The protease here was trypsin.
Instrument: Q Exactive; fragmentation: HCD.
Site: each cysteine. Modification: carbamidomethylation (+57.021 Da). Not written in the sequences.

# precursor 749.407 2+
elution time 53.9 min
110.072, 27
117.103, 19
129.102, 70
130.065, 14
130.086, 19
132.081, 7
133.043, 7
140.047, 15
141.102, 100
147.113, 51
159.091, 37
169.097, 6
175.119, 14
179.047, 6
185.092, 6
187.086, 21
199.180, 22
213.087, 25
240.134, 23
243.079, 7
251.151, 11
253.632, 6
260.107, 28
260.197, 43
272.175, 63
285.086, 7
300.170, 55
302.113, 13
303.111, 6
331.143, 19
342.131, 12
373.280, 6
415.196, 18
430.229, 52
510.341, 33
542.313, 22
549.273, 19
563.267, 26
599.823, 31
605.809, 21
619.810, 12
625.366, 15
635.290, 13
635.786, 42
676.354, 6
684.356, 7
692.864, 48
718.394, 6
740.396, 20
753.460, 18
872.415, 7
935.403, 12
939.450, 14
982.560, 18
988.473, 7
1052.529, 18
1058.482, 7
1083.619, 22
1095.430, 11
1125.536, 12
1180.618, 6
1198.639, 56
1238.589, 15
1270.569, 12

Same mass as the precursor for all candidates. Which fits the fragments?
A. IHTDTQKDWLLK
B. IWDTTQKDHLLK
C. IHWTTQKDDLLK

Which one? B, IWDTTQKDHLLK.

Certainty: 0.99
Annotation:
110.07  Imm-H
129.10  y1-H2O
130.09  y1-NH3
147.11  y1
159.09  Imm-W
251.15  int(HL)
260.20  y2
272.18  a2
300.17  b2
302.11  int(WD)
373.28  y3
415.20  b3
510.34  y4
542.31  y9^2
563.27  b9^2
599.82  y10^2
619.81  b10^2
625.37  y5
676.35  b11^2
684.36  y11-NH3^2
692.86  y11^2
740.40  prec-H2O^2
753.46  y6
982.56  y8
988.47  b8
1083.62  y9
1125.54  b9
1180.62  y10-H2O
1198.64  y10